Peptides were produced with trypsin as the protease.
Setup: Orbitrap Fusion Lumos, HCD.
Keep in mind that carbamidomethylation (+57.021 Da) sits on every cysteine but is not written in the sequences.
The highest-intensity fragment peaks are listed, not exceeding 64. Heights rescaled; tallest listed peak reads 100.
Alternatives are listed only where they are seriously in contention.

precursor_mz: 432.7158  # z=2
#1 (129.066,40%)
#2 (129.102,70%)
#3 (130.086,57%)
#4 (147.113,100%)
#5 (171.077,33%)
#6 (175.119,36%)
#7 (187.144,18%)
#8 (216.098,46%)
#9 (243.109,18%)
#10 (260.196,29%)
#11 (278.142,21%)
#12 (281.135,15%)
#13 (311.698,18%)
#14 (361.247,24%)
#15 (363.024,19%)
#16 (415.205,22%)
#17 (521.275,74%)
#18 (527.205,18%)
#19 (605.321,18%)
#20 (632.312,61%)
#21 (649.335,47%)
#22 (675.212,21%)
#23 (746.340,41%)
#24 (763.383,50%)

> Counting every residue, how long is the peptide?
Length: 7 residues.

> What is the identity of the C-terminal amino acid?
Lysine, written K.

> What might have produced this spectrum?
TNQCTLK (0.99)

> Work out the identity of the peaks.
129.10: y_1-H2O
130.09: y_1-NH3
147.11: y_1
216.10: b_2
243.11: internal NQ
260.20: y_2
361.25: y_3
521.28: y_4
632.31: y_5-NH3
649.34: y_5
763.38: y_6

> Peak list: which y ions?
y1, y2, y3, y4, y5 and y6.

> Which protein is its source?
Apolipoprotein B-100 (Apob, E9Q414), residues 94 to 100.

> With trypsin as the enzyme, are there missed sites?
No site was missed.